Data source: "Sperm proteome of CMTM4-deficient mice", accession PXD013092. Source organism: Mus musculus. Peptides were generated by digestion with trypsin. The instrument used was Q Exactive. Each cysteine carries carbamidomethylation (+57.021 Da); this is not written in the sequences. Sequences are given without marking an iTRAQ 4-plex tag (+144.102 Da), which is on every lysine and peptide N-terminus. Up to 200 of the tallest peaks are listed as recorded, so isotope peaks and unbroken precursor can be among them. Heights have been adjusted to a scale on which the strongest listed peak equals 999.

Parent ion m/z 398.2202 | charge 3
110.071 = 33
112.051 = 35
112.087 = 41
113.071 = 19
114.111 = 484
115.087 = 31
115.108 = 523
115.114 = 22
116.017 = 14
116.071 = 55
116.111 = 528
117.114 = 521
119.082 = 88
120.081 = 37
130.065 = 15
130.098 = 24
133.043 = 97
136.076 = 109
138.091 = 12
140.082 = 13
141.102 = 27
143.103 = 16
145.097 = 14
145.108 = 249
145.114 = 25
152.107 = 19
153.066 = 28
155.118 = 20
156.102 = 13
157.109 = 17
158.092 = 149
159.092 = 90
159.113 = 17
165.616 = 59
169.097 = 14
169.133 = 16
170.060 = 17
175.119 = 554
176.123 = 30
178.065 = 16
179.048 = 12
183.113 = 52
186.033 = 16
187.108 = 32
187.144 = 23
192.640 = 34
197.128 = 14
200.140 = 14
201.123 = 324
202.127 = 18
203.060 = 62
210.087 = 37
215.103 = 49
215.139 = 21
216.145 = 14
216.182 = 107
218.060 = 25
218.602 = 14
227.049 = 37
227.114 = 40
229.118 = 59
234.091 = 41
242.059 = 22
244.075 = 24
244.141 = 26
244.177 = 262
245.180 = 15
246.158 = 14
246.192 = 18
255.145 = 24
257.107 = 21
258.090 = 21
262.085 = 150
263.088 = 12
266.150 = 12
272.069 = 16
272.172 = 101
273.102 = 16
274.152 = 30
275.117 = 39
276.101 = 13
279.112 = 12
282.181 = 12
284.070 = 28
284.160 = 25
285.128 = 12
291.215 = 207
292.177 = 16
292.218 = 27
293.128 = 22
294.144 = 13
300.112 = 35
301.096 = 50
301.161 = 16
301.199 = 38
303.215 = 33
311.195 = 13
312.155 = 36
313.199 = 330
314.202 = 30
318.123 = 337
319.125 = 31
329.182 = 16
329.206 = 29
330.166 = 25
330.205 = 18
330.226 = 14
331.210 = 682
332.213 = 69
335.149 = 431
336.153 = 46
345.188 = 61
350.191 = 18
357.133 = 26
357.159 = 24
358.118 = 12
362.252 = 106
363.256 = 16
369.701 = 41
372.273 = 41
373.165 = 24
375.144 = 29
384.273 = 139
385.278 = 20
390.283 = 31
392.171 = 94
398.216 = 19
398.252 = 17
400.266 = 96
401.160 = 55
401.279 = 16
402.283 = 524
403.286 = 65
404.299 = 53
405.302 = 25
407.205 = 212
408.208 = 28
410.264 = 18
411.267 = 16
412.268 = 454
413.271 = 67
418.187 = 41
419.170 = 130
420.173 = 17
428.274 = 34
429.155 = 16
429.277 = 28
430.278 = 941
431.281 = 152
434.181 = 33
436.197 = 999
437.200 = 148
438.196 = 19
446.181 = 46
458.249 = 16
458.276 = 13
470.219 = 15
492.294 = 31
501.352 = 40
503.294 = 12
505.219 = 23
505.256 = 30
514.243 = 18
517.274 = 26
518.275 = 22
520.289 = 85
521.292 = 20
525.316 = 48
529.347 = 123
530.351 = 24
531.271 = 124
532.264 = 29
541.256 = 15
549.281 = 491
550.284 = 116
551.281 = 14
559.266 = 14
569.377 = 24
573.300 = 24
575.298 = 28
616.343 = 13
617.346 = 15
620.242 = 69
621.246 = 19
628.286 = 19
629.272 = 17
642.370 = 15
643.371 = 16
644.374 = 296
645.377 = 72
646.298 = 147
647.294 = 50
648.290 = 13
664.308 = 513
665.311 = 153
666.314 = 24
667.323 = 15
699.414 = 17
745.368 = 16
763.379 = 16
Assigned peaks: y3 = 436.197; b3 = 430.278; b2 = 331.210; y1 = 175.119; reporter ion = 116.111; a3 = 402.283; reporter ion = 115.108; reporter ion = 117.114; y5 = 664.308; y4 = 549.281; reporter ion = 114.111; b3-H2O = 412.268; y2 = 335.149; y2-NH3 = 318.123; b2-H2O = 313.199; internal DL-CO = 201.123; b5 = 644.374; b1 = 244.177; intact tag = 145.108; y5 iso1 = 665.311; b3 iso1 = 431.281; internal TC = 262.085; y1-NH3 = 158.092; y3 iso1 = 437.200; y5-H2O = 646.298; y3-NH3 = 419.170; y4-H2O = 531.271; b4 = 529.347; y4 iso1 = 550.284; a1 = 216.182; immonium C(cam) = 133.043; b5 iso1 = 645.377; b2 iso1 = 332.213; b3-H2O iso1 = 413.271; a3 iso1 = 403.286; internal DL = 229.118; internal VD = 215.103; y2 iso1 = 336.153; internal TC-CO = 234.091; immonium R-NH3 = 112.087; y3-H2O = 418.187; a4 = 501.352; y3-NH3^2 = 210.087; internal DLT-H2O = 312.155; a2 = 303.215; internal SV = 187.108; y2-NH3 iso1 = 319.125; b2-H2O iso1 = 314.202; y1 iso1 = 176.123; internal DLT = 330.166; internal TC-H2O = 244.075; b4 iso1 = 530.351; y5 iso2 = 666.314; internal LT-CO = 187.144; reporter ion = 115.114; internal LT = 215.139; internal DL-CO iso1 = 202.127; y3-NH3 iso1 = 420.173; internal SV-CO = 159.113; y1-H2O = 157.109; y6-H2O = 745.368; y6 = 763.379; b1 iso1 = 245.180; y5 iso3 = 667.323; internal LT-H2O = 197.128; internal SV-H2O = 169.097; y3^2 = 218.602; internal TC iso1 = 263.088
Proposed peptide: VSVVDLTCR
Est. probability: 99%
Calculated monoisotopic mass: 1191.6403 Da
Precursor error: -1.3 ppm
Cleavages seen: 8 of 8
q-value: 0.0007
Peptide ends: one end was not made by the enzyme